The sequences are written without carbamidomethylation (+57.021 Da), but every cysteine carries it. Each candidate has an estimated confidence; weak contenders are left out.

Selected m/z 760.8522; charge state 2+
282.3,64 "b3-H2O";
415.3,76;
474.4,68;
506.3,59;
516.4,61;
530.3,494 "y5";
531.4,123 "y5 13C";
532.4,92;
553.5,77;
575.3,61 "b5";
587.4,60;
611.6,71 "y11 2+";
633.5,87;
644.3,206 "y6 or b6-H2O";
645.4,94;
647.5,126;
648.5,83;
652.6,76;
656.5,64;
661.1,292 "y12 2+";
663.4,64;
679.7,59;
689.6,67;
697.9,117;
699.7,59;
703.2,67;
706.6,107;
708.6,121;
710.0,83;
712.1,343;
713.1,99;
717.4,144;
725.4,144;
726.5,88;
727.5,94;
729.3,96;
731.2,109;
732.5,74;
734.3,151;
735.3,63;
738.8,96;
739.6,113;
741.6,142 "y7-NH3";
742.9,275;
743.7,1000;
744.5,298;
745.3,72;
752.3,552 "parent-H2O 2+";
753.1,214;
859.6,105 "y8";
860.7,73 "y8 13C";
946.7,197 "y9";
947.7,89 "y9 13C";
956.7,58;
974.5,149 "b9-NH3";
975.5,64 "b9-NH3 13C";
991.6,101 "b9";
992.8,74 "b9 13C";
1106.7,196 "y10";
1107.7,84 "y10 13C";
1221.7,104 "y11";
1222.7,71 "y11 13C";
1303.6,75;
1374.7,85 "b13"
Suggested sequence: LSVDCSTNNPSQAK
Match probability: 0.99
Mods: only the fixed ones
Formula: C60H101N19O25S
Calculated mass: 1519.6937 Da
Mass error: -2.5 ppm
Intensity explained: 39%
Organism: Homo sapiens
Neutral mass: 1519.690 Da

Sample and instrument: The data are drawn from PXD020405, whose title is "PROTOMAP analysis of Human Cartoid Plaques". Species: Homo sapiens. Conditions of this sample: material: carotid atherosclerotic plaque tissue; clinical group: carotid atherosclerosis; method: SDS-PAGE in-gel tryptic digest, label-free LC-MS/MS; fraction: gel band 17. Proteolytic enzyme: trypsin. These are CID spectra. Expect fragment mass errors of up to 0.5 m/z.